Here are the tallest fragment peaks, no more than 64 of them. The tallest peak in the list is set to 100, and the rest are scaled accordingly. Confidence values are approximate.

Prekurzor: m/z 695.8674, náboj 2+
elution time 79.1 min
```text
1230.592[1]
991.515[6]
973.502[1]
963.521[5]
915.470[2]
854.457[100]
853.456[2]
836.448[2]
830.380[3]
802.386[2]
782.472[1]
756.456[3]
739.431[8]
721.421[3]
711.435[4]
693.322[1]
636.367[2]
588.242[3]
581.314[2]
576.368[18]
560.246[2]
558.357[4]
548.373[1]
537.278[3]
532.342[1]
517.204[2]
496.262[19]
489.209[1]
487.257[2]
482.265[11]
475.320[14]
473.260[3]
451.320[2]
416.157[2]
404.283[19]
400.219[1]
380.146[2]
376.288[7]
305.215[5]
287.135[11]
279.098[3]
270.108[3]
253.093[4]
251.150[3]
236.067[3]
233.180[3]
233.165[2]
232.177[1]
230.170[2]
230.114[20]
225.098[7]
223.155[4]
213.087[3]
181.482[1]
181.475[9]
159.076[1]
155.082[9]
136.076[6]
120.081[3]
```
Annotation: 230.114 y(2) +PN | 287.135 y(3) +G | 400.219 y(4) +I | 537.278 y(5) +H | 404.283 b(1) +[TMTpro]-V | 475.320 b(2) +A | 576.368 b(3) +T | 739.431 b(4) +Y | 854.457 b(5) +D | 991.515 b(6) +H | 496.262 b(6)(2+) | 581.314 b(8)(2+) +IG | 213.087 y(2)-NH3 | 270.108 y(3)-NH3 | 558.357 b(3)-H2O | 721.421 b(4)-H2O | 836.448 b(5)-H2O | 973.502 b(6)-H2O | 487.257 b(6)-H2O(2+) | 376.288 a(1) | 548.373 a(3) | 711.435 a(4) | 963.521 a(6) | 155.082 internal-GP | 223.155 internal-HI-CO | 225.098 internal-DH-CO | 251.150 internal-HI | 253.093 internal-DH | 279.098 internal-YD | 380.146 internal-TYD | 416.157 internal-YDH | 517.204 internal-TYDH | 136.076 imm Y | 305.215 tag ion
Match: [TMTpro]-VATYDHIGPN - 0.99
Precursor error: -0.8 ppm | Explained intensity: 83% | Bonds covered: 8 of 9 | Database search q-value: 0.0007 | Neutral mass: 1389.720 Da | Order not shown by the fragments: P9-N10

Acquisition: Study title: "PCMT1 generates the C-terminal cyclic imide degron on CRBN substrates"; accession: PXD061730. The study's record names Homo sapiens and Mus musculus. Recorded for this sample: run type: fraction series; material: hippocampus; tmt channels: wild type and Crbn knockout mice (4 each); fraction: 7. The proteins had been digested by trypsin. Mass spectrometer: Orbitrap Eclipse. Fragmentation method: HCD.